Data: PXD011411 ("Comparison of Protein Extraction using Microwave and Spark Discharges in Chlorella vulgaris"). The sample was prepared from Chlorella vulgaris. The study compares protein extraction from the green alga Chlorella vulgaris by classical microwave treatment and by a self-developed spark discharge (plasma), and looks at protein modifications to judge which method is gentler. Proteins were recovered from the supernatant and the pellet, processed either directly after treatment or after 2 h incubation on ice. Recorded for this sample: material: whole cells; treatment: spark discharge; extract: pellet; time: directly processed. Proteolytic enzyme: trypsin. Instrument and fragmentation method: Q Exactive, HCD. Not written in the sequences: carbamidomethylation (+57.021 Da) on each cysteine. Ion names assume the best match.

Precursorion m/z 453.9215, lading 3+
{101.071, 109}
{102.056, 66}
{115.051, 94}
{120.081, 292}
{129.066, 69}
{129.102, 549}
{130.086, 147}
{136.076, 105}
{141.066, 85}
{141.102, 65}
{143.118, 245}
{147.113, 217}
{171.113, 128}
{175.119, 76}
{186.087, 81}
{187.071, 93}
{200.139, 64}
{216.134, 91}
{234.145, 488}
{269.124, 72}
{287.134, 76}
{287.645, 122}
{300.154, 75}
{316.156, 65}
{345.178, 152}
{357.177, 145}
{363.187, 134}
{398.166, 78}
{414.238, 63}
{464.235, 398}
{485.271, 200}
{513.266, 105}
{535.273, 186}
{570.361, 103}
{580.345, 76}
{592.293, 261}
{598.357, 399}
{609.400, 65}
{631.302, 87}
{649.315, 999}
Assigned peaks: {"101.071": "GA-CO internal", "102.056": "immonium E", "115.051": "GG internal", "129.066": "GA internal", "129.102": "y1-H2O", "130.086": "y1-NH3", "143.118": "LG-CO internal", "147.113": "y1", "171.113": "LG internal", "186.087": "GGA internal", "187.071": "DA internal", "216.134": "y2-H2O", "234.145": "y2", "287.134": "GGAT internal", "287.645": "y6-H2O^2+", "300.154": "DAL internal", "316.156": "y7-H2O^2+", "345.178": "y3-H2O", "357.177": "DALG internal", "363.187": "y3", "464.235": "y4", "535.273": "y5", "570.361": "a6", "580.345": "b6-H2O", "592.293": "y6", "598.357": "b6", "631.302": "y7-H2O", "649.315": "y7"}
First choice: IKDALGLGGATESK
Match confidence: 0.98
Molecular formula: C58H102N16O21
Theoretical neutral mass: 1358.7405 Da
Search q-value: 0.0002
From protein: Uncharacterized protein (D9Q98_004762, A0A9D4YXR7)
Location: 29-42
Protein's organism: Chlorella vulgaris
Observed mass: 1358.743 Da